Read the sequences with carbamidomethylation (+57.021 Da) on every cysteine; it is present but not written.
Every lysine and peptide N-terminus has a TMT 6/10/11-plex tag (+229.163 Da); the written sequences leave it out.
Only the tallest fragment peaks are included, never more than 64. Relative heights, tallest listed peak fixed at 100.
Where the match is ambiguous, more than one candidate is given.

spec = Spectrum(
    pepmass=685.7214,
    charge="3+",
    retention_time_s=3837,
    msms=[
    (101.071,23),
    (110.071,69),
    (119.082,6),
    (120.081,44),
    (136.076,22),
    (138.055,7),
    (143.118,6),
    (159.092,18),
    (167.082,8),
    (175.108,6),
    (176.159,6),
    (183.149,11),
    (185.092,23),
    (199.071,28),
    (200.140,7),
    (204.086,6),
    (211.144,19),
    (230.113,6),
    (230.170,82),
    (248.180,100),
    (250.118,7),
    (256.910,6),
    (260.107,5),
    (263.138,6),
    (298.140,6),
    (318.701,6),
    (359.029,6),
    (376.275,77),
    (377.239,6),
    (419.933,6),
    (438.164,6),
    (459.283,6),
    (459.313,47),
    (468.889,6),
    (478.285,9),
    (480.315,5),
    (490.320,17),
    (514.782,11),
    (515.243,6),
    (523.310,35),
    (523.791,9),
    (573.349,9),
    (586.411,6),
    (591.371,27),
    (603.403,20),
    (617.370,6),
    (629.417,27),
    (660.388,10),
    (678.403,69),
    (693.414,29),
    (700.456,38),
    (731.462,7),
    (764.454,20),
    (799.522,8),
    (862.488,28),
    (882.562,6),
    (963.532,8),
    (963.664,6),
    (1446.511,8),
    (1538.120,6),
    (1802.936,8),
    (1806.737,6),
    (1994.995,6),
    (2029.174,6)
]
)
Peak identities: 376.275 -> y1+ +K, 523.310 -> y2+ +M(ox), 318.701 -> y3++ +I, 693.414 -> y4+ +G, 764.454 -> y5+ +A, 377.239 -> b1+ +F, 478.285 -> b2+ +T, 591.371 -> b3+ +I, 678.403 -> b4+ +S, 862.488 -> b6+ +PS, 963.532 -> b7+ +T, 459.313 -> y2-CH4SO+, 629.417 -> y4-CH4SO+, 700.456 -> y5-CH4SO+, 799.522 -> y6-CH4SO+, 660.388 -> b4-H2O+, 515.243 -> internal PSTTQ, 101.071 -> immonium Q, 120.081 -> immonium F, 230.170 -> tag ion
Putative peptide: FTISPSTTQVAGIM(ox)K, high
Theoretical neutral mass: 2054.1488 Da; Bond coverage: 11 of 14; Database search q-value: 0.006; Neutral mass: 2054.142 Da; Stretches of unproven order: P5-S6, T8-V10

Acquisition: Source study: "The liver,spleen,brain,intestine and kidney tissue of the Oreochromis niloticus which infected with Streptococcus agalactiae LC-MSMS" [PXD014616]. This sample is of Oreochromis niloticus niloticus origin. The sample: fraction: 10. The proteins had been digested by trypsin. The instrument in this experiment was Q Exactive; ions were fragmented by HCD.